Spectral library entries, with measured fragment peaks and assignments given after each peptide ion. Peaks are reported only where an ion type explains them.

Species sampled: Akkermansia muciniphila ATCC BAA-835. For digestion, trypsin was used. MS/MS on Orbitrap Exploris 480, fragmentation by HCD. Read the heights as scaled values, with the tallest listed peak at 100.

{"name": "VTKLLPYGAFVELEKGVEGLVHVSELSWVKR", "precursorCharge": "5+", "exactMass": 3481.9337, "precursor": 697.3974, "MZ": [110.071, 120.081, 136.075, 173.129, 175.119, 201.123, 230.150, 233.128, 261.124, 326.723, 414.232, 424.293, 442.303, 456.319, 472.286, 552.315, 555.387, 588.365, 620.843, 641.697, 652.441, 657.370, 657.572, 657.770, 670.378, 675.393, 722.406, 755.431, 765.423, 798.448, 819.954, 847.470, 871.150, 872.521, 890.156, 897.999, 943.565, 962.045, 976.862, 1004.554, 1026.566, 1090.624, 1103.620, 1147.640], "relInt": [25, 60, 25, 13, 16, 14, 14, 19, 13, 15, 16, 19, 38, 11, 12, 13, 56, 11, 45, 12, 14, 12, 16, 21, 12, 16, 28, 18, 69, 75, 15, 58, 18, 17, 100, 50, 35, 19, 31, 55, 14, 12, 24, 11], "assignment": ["imm H", "imm F", "imm Y", "a2", "y1", "b2", "int(TK)", "int(PY-CO)", "int(PY)", "b6++", "y10+++", "b4-H2O", "b4", "int(TKLL)", "b9++", "y9++", "b5", "y4", "y10++", "y17+++", "b6", "y29^5", "y29^5 13C", "y29^5 13C2", "y11++", "y5", "y19+++", "y13++", "y20+++", "y21+++", "y14++", "y22+++", "y23+++", "b8", "y24+++", "y16++", "b9", "y17++", "y26+++", "y8", "y18++", "b10", "y9", "y20++"]}
Confidence in the match: almost certain, 99%

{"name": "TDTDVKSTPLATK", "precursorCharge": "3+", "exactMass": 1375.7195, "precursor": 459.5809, "MZ": [129.102, 130.085, 147.113, 189.087, 199.070, 217.082, 248.160, 265.169, 319.199, 415.142, 423.253, 433.155, 472.793, 529.334, 571.818, 580.828, 630.374, 638.345, 717.412, 845.508], "relInt": [100, 14, 29, 66, 18, 85, 30, 21, 30, 13, 16, 12, 25, 57, 10, 51, 15, 57, 94, 34], "assignment": ["y1-H2O", "y1-NH3", "y1", "a2", "b2-H2O", "b2", "y2", "y5++", "y3", "b4-H2O", "y8++", "b4", "y9++", "y5", "y11-H2O++", "y11++", "y6", "y12++", "y7", "y8"]}
Confidence in the match: almost certain, 99%

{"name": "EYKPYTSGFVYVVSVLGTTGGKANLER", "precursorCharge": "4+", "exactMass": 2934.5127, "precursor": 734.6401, "MZ": [120.081, 136.076, 159.112, 175.119, 187.108, 235.144, 263.139, 265.118, 268.166, 286.177, 473.261, 523.782, 528.244, 531.293, 537.251, 543.288, 552.295, 586.787, 599.832, 600.332, 602.326, 608.837, 653.299, 658.372, 668.318, 692.880, 701.887, 742.417, 742.909, 751.422, 782.380, 787.444, 800.955, 827.431, 844.466, 882.489, 908.418, 926.426, 932.022, 945.516, 1046.562, 1055.484, 1073.496, 1085.569, 1103.583, 1154.553, 1172.565, 1216.668, 1335.624, 1402.774], "relInt": [57, 76, 9, 9, 10, 25, 26, 5, 13, 8, 8, 11, 6, 7, 7, 6, 52, 7, 7, 7, 12, 61, 8, 29, 5, 9, 90, 9, 7, 100, 6, 9, 41, 6, 28, 49, 12, 18, 8, 23, 16, 15, 30, 6, 58, 11, 30, 28, 11, 8], "assignment": ["imm F", "imm Y", "int(VS-CO)", "y1", "int(VS)", "int(VY-CO)", "int(VY)", "a2", "int(VVS-H2O)", "int(VVS)", "y9++", "y10++", "b9-H2O++", "y4", "b9++", "y11-H2O++", "y11++", "b10++", "y12-H2O++", "y12-H2O++ 13C", "y5", "y12++", "int(PYTSGF)", "y13++", "b11++", "y14-H2O++", "y14++", "y15-H2O++", "y15-NH3++", "y15++", "b6", "y7", "y16++", "y8-NH3", "y8", "y17++", "b8-H2O", "b8", "y18++", "y9", "y10", "b9-H2O", "b9", "y11-H2O", "y11", "b10-H2O", "b10", "y12", "b11", "y14"]}
Confidence in the match: almost certain, 99%

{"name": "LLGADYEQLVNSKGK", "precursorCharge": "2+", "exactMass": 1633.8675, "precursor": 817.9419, "MZ": [129.102, 136.076, 147.113, 199.181, 204.134, 227.175, 242.150, 244.093, 284.197, 327.240, 332.229, 355.234, 357.177, 407.156, 419.262, 452.250, 470.262, 516.280, 533.305, 536.198, 583.314, 632.374, 640.828, 676.347, 695.854, 696.345, 704.857, 745.458, 752.889, 761.400, 762.367, 808.931, 809.431, 856.489, 873.520, 890.426, 984.546, 985.531, 1002.558, 1102.583, 1148.589, 1165.622, 1263.621, 1280.648, 1351.686, 1390.703, 1391.686, 1408.708], "relInt": [22, 9, 5, 100, 29, 42, 8, 10, 40, 10, 11, 8, 15, 6, 21, 7, 16, 8, 62, 10, 12, 44, 13, 13, 5, 8, 81, 37, 6, 46, 7, 12, 13, 17, 39, 14, 7, 8, 54, 6, 5, 47, 7, 52, 13, 5, 9, 89], "assignment": ["y1-H2O", "imm Y", "y1", "a2", "y2", "b2", "int(QL)", "int(GAD)", "b3", "a4", "y3", "b4", "int(LGAD)", "int(GADY)", "y4", "b5-H2O", "b5", "y5-NH3", "y5", "int(DYEQ)", "y10++", "y6", "y11++", "y12++", "y13-H2O++", "y13-NH3++", "y13++", "y7", "y14-NH3++", "y14++", "b7", "p-H2O++", "p-NH3++", "y8-NH3", "y8", "b8", "y9-H2O", "y9-NH3", "y9", "b10", "y10-NH3", "y10", "y11-NH3", "y11", "y12", "y13-H2O", "y13-NH3", "y13"]}
Confidence in the match: almost certain, 99%